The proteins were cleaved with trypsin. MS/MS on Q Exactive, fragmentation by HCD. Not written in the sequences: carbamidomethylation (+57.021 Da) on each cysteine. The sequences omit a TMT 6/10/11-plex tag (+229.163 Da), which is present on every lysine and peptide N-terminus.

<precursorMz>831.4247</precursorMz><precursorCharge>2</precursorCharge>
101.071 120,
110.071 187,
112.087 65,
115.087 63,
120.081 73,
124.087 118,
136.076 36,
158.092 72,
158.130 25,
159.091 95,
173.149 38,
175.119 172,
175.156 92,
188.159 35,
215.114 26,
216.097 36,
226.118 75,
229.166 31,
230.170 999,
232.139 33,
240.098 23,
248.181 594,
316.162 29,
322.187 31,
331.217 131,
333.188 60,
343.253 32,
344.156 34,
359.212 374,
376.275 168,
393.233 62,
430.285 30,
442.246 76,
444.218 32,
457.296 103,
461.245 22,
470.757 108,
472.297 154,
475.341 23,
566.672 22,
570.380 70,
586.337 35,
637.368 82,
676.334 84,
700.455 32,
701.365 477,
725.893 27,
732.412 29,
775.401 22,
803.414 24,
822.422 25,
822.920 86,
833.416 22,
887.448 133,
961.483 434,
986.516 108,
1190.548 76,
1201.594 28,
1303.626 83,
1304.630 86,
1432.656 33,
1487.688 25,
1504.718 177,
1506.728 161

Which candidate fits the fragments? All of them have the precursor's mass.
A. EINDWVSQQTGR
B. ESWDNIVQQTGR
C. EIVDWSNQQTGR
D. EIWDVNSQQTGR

Answer: A
Count the b and y ions that match: 16 for A, 7 for B, 9 for C and 11 for D.

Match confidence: 99%
Marked peaks: 175.119 (y1), 232.139 (y2), 333.188 (y3), 461.245 (y4), 676.334 (y6), 775.401 (y7), 961.483 (y8), 1190.548 (y10), 1303.626 (y11), 359.212 (b1), 472.297 (b2), 586.337 (b3), 701.365 (b4), 887.448 (b5), 986.516 (b6), 1201.594 (b8), 158.092 (y1-NH3), 215.114 (y2-NH3), 316.162 (y3-NH3), 444.218 (y4-NH3), 331.217 (a1), 822.422 (parent-H2O^2), 822.920 (parent-NH3^2), 216.097 (internal SQ), 344.156 (internal SQQ), 101.071 (Imm-Q), 112.087 (Imm-R-NH3), 159.091 (Imm-W), 230.170 (intact tag), 1304.630 (y11 13C)